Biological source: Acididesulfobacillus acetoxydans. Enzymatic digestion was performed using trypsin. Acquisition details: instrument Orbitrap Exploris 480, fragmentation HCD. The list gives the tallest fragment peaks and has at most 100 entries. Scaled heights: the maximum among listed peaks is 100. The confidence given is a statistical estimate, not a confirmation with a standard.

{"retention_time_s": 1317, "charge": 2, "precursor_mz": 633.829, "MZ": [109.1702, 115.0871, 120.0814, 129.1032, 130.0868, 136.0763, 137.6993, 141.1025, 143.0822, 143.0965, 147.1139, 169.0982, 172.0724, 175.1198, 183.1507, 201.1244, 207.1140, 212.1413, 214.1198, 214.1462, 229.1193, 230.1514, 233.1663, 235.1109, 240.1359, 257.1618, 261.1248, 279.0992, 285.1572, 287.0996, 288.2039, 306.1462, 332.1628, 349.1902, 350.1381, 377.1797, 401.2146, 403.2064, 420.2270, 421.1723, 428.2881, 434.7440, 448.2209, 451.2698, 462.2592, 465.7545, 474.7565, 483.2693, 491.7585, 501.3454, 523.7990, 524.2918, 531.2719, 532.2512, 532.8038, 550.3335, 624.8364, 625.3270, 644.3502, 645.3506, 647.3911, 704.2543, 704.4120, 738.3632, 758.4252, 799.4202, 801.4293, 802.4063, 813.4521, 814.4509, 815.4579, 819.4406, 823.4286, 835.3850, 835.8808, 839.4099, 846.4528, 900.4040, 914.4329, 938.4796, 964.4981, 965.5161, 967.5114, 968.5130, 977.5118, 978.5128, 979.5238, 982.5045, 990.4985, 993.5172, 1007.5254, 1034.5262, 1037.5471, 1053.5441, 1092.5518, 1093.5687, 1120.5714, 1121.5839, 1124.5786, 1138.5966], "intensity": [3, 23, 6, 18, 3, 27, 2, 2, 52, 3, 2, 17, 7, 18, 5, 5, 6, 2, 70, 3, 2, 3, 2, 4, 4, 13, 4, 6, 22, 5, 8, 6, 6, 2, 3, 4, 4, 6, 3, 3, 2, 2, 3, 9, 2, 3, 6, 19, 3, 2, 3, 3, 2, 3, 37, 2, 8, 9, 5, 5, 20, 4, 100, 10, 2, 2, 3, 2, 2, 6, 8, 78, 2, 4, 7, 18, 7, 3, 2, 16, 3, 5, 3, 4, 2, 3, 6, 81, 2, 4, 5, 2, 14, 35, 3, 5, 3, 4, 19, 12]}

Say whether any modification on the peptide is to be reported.
No modifications to list.

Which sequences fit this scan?
AAAAYDGPVYLR (very high, 99%)

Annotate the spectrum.
115.0871  a2
136.0763  Y immonium
143.0822  b2
175.1198  y1
207.1140  internal-AY-CO
214.1198  b3
235.1109  internal-AY
257.1618  a4
279.0992  internal-YD
285.1572  b4
288.2039  y2
306.1462  internal-AAY
350.1381  internal-AYD
401.2146  y7-H2O^2
420.2270  a5
421.1723  internal-AAYD
448.2209  b5
451.2698  y3
491.7585  y8^2
550.3335  y4
647.3911  y5
704.4120  y6
801.4293  y7-H2O
802.4063  y7-NH3
819.4406  y7
964.4981  y8-H2O
982.5045  y8
1053.5441  y9
1092.5518  b11
1124.5786  y10
Likely co-fragmented peptide: KTVVTGVEMFR, charge 2, m/z 633.85; its peaks: b2 230.1514, b4 428.2881, y6 738.3632, y7 839.4099, y8 938.4796, y9 1037.5471, y10 1138.5966